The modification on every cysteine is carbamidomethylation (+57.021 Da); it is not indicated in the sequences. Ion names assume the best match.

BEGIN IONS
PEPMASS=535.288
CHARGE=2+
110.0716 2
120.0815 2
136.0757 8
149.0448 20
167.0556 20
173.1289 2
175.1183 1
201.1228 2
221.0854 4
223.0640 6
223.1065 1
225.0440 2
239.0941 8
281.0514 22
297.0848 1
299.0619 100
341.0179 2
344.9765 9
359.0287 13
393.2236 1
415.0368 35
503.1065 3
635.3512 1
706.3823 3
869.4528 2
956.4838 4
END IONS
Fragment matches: 175.12 y1, 393.22 y3, 635.35 y5, 706.38 y6, 869.45 y7, 956.48 y8, 201.12 b2, 173.13 a2, 120.08 imm. F, 136.08 imm. Y
Sequences that fit: {"ISYAELFAR": "90%"}
Modifications: none; Intensity explained: 10%; Cleavages seen: 6 of 8; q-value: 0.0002; Observed mass: 1068.561 Da; Order taken from the database: E5-L6, F7-A8

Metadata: Cleaved with trypsin. The experiment used Orbitrap Fusion as its mass spectrometer. The peak lists were processed by MaxQuant, which moves fragments of known charge to their 1+ m/z.